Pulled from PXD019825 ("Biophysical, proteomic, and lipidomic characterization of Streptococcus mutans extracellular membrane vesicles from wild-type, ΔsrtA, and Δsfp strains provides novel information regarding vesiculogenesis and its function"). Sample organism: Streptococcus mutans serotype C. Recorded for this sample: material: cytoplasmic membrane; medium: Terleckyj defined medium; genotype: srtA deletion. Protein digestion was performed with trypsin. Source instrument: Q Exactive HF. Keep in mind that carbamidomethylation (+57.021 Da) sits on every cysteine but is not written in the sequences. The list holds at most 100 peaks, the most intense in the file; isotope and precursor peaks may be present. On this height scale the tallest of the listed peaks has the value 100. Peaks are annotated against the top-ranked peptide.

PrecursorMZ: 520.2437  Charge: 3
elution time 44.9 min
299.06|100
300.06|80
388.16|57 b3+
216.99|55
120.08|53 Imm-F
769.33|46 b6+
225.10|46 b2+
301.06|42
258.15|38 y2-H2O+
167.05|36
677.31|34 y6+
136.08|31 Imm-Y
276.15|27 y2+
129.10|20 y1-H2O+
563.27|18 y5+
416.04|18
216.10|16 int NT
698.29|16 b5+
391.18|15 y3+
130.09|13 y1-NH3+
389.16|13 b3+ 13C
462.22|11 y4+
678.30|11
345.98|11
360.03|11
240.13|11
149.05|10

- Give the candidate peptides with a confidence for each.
    SHYYFAINTADEK (high)

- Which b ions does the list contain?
  b2, b3, b5 and b6.

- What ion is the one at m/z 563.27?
  m/z 563.27 is identified as y5+, representing the last 5 residues (TADEK), charge 1+.

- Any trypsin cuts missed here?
  Missed sites: 0.

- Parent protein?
  Homoserine dehydrogenase (IGS65_003390, A0AAX1K4B2), residues 348 to 360.